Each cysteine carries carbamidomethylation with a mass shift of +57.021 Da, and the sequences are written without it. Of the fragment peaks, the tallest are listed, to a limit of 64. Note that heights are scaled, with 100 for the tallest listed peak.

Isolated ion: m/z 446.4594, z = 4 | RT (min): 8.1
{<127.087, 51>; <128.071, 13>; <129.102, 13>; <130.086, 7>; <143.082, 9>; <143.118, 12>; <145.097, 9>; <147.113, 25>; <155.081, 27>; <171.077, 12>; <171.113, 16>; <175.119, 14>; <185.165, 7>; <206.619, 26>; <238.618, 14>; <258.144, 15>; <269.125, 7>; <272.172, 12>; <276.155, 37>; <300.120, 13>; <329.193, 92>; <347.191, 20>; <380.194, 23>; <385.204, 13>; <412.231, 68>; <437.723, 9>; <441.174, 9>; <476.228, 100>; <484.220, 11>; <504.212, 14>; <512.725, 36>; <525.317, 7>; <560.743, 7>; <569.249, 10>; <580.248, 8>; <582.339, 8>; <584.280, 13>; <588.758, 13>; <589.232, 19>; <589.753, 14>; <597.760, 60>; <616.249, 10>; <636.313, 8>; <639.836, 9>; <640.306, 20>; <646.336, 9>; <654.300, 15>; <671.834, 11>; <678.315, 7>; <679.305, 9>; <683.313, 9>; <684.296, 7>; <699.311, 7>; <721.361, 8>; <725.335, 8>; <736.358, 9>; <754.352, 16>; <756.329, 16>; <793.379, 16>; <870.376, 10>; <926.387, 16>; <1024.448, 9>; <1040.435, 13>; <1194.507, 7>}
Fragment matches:
| m/z | ion |
|---|---|
| 175.119 | y1 |
| 272.172 | y2 |
| 329.193 | y3 |
| 476.228 | y4 |
| 238.618 | y4 2+ |
| 646.336 | y6 |
| 380.194 | y7 2+ |
| 636.313 | y12 2+ |
| 671.834 | y13 2+ |
| 155.081 | b2 |
| 269.125 | b3 |
| 441.174 | b5 |
| 725.335 | b8 |
| 1024.448 | b11 |
| 512.725 | b11 2+ |
| 569.249 | b12 2+ |
| 1194.507 | b13 |
| 597.760 | b13 2+ |
| 654.300 | b14 2+ |
| 756.329 | b16 2+ |
| 412.231 | y4-CH4SO |
| 206.619 | y4-CH4SO 2+ |
| 525.317 | y5-CH4SO |
| 582.339 | y6-CH4SO |
| 504.212 | b11-NH3 2+ |
| 560.743 | b12-NH3 2+ |
| 588.758 | b13-H2O 2+ |
| 127.087 | a2 |
| 143.082 | internal P[+15.9949]G-CO |
| 143.118 | internal GL-CO |
| 171.077 | internal P[+15.9949]G |
| 171.113 | internal GL |
| 300.120 | internal P[+15.9949]GE |
Proposed peptide: GPNGDAGRP[+15.9949]GEP[+15.9949]GLM[+15.9949]GPR (confidence 0.70) / something else (confidence 0.30)
Measured neutral mass: 1781.808 Da

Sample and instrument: The sample analysed here came from Rattus norvegicus. Experimental condition: material: decellularized polycaprolactone fiber reinforced biotube. Protease used: trypsin. Fragment spectra were generated by HCD and measured on Orbitrap Fusion.